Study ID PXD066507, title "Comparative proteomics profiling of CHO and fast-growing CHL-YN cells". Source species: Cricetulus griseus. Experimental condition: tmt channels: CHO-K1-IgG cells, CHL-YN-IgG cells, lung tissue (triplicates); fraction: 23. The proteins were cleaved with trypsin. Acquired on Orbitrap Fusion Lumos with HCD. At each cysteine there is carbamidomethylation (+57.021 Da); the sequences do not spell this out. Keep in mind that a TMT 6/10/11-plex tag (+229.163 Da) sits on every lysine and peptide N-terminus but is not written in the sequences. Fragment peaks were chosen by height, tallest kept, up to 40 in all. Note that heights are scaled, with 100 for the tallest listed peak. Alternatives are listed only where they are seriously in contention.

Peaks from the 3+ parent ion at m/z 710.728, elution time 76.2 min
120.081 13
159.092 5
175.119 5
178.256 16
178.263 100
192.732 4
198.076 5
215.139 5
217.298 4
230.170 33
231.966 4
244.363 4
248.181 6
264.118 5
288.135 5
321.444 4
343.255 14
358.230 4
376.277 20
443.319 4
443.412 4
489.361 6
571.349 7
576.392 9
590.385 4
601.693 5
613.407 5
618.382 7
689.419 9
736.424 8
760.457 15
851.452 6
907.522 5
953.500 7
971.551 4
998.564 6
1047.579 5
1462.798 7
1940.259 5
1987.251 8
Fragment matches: 120.08 is Imm-F, 230.17 is tag ion, 358.23 is b1, 376.28 is y1, 443.32 is a2, 489.36 is y2, 576.39 is y3, 590.39 is a3, 618.38 is b3, 689.42 is b4, 736.42 is y4, 760.46 is b5, 851.45 is y5, 907.52 is b6, 1047.58 is b8-H2O
Best match: QLFAAFGTLTDCSLK
Assignment confidence: 0.99
Formula: C91[13C]8H158N20[15N]2O27S
Monoisotopic mass: 2129.1597 Da
Matched intensity: 38%
Bonds covered: 10 of 14
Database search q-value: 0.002
Neutral mass: 2129.162 Da
Order taken from the database: L2-F3, G7-T10